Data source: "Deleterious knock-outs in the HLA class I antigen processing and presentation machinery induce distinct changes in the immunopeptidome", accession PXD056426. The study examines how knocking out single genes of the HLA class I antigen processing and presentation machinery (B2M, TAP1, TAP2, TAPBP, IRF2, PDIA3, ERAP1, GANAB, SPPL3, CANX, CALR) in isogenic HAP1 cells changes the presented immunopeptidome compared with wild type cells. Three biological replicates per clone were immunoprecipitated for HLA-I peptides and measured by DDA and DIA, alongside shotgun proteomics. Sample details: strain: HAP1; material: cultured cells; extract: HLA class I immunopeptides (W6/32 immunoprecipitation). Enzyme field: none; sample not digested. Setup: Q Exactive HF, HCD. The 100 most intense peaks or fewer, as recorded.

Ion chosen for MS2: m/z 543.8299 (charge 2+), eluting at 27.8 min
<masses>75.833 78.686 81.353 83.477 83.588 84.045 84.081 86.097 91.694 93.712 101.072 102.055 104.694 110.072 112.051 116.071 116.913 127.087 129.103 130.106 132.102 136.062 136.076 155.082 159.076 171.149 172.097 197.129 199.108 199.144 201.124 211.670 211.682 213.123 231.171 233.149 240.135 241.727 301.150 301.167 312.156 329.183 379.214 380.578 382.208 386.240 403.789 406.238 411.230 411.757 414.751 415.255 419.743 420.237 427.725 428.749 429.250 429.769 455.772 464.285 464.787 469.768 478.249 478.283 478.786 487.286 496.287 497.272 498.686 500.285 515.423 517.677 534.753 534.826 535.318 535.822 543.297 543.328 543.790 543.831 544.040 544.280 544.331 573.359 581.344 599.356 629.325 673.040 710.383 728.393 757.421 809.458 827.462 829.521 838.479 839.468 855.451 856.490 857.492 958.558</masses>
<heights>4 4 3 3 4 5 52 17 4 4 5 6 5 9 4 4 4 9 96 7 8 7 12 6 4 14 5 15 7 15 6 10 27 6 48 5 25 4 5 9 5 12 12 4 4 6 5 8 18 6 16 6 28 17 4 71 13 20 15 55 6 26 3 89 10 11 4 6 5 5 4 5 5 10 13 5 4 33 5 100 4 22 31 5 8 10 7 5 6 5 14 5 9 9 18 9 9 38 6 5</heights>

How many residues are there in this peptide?
The peptide is 9 residues long.

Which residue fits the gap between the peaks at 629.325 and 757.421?
Gap 128.096: lysine (K), residue mass 128.095.

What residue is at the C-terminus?
Leucine or isoleucine, L/I.

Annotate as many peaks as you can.
mz,ion
132.102,y1
231.171,y2
573.359,y5
829.521,y7
958.558,y8
386.240,b3
629.325,b5
757.421,b6
379.214,b6^2
856.490,b7
428.749,b7^2
478.283,b8^2
240.135,b2-18
496.287,b4-18
497.272,b4-17
838.479,b7-18
839.468,b7-17
419.743,b7-18^2
420.237,b7-17^2
469.768,b8-17^2
534.826,parent-18^2
535.318,parent-17^2
543.831,parent^2
171.149,internal-VV-28
199.144,internal-VV
500.285,internal-KQDK
84.045,Imm-E-18
84.081,Imm-K-17
86.097,Imm-L/I
101.072,Imm-Q
102.055,Imm-E
429.250,b7^2 isotope
478.786,b8^2 isotope
535.822,parent-17^2 isotope
544.331,parent^2 isotope
857.492,b7 isotope

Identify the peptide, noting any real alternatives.
KEKQDKVVL
Certainty: confident

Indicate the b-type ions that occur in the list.
b3, b5, b6, b7 and b8.

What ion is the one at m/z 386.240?
That's b3 at m/z 386.240, in other words the first 3 residues (KEK), charge 1+.

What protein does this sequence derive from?
Signal-induced proliferation-associated 1-like protein 3 (SIPA1L3, O60292), residues 1734 to 1742.